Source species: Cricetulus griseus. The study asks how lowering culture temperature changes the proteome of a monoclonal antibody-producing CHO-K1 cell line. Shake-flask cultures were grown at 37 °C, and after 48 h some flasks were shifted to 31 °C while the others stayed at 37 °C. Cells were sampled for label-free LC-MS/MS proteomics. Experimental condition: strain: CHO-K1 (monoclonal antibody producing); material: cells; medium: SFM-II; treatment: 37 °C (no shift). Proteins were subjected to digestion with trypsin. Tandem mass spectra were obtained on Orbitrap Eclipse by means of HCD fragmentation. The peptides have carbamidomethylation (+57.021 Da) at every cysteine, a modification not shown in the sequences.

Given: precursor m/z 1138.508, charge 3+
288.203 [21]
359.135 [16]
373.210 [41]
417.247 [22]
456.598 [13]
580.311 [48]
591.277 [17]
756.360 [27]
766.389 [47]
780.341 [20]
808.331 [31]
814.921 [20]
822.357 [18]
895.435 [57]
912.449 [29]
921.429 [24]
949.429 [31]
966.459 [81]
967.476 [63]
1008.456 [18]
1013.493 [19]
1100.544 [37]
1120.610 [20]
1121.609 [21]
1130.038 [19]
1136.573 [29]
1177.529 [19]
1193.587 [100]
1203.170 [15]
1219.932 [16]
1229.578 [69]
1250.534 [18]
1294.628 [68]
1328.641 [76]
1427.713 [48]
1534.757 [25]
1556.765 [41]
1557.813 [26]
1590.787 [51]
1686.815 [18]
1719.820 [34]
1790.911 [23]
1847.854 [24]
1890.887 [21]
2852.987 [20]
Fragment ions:
m/z 288.20: y2
m/z 417.25: y3
m/z 580.31: y4
m/z 766.39: y5
m/z 895.44: y6
m/z 966.46: y7
m/z 1136.57: y9
m/z 1193.59: y10
m/z 1294.63: y11
m/z 1556.77: y13
m/z 808.33: b7
m/z 921.43: b8
m/z 1008.46: b9
m/z 949.43: y7-NH3
m/z 780.34: a7
Proposed sequence: INGCYEALSGGATTEGFEDFTGGIAEWYELR
Reliability: high, 90%
Mods: only the fixed ones
Chemical formula: C151H217N37O52S
Monoisotopic mass: 3412.5194 Da
Bonds covered: 13 of 30
Order taken from the database: I1-A7, G10-E18, D19-F20, G23-I24, L30-R31